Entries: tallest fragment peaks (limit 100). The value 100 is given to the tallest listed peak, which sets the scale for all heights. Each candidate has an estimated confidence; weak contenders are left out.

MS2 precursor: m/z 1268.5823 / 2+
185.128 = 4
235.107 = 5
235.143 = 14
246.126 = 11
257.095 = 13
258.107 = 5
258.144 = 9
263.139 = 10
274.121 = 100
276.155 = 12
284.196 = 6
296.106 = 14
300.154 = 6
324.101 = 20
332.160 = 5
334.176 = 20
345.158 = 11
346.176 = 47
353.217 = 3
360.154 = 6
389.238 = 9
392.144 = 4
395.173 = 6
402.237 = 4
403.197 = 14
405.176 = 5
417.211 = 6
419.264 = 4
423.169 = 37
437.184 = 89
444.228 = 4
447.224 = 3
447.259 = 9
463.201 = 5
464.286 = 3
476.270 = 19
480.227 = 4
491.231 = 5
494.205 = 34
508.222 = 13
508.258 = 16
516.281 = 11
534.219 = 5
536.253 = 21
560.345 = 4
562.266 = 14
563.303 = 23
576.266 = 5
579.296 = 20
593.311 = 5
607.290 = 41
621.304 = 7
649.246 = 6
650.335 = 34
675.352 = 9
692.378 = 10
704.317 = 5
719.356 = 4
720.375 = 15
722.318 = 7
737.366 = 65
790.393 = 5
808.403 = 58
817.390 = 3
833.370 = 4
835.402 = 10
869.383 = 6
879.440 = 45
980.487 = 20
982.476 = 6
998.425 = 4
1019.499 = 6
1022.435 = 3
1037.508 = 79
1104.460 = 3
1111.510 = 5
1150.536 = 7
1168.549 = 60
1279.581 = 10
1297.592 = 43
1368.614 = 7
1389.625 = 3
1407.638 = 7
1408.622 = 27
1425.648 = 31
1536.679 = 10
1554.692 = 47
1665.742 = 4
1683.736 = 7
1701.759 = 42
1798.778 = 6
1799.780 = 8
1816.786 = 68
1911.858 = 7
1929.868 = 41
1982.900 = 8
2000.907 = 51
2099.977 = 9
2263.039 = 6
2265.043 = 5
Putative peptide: LC(cam)YVALDFEQEMGTAASSSSLEK
ID confidence: 99%
Modifications: carbamidomethylation on C2
Monoisotopic mass: 2535.1509 Da
Mass error: -0.3 ppm
Explained intensity: 85%
Cleavages seen: 20 of 22
Order taken from the database: L1-C2, E22-K23
Fragment ions: 185.128 -> internal-AL, 235.143 -> internal-YV-28, 246.126 -> a2, 258.107 -> internal-EQ, 258.144 -> y2-18, 263.139 -> internal-YV, 274.121 -> b2, 276.155 -> y2, 284.196 -> internal-VAL, 296.106 -> internal-C(cam)Y-28, 300.154 -> internal-ALD, 324.101 -> internal-C(cam)Y, 334.176 -> internal-YVA, 389.238 -> y3, 392.144 -> internal-DFE, 405.176 -> internal-FEQ, 423.169 -> internal-C(cam)YV, 437.184 -> b3, 447.224 -> internal-ALDF, 447.259 -> internal-YVAL, 476.270 -> y4, 494.205 -> internal-C(cam)YVA, 508.258 -> a4, 534.219 -> internal-FEQE, 536.253 -> b4, 563.303 -> y5, 576.266 -> y12-17^2, 579.296 -> a5, 607.290 -> b5, 650.335 -> y6, 692.378 -> a6, 704.317 -> y14-18^2, 719.356 -> y7-18, 720.375 -> b6, 737.366 -> y7, 790.393 -> y8-18, 808.403 -> y8, 817.390 -> b7-18, 835.402 -> b7, 879.440 -> y9, 980.487 -> y10, 982.476 -> b8, 1019.499 -> y11-18, 1037.508 -> y11, 1111.510 -> b9, 1150.536 -> y12-18, 1168.549 -> y12, 1279.581 -> y13-18, 1297.592 -> y13, 1368.614 -> b11, 1407.638 -> y14-18, 1408.622 -> y14-17, 1425.648 -> y14, 1536.679 -> y15-18, 1554.692 -> y15, 1683.736 -> y16-18, 1701.759 -> y16, 1798.778 -> y17-18, 1799.780 -> b16, 1816.786 -> y17, 1911.858 -> y18-18, 1929.868 -> y18, 1982.900 -> y19-18, 2000.907 -> y19, 2099.977 -> y20, 2263.039 -> y21

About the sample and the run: In terms of species, the sample is from Sparus aurata. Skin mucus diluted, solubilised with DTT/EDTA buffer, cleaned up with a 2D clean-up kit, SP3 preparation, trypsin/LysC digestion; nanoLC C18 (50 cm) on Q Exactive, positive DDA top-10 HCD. Proteolysis: trypsin. MS/MS acquired on Q Exactive.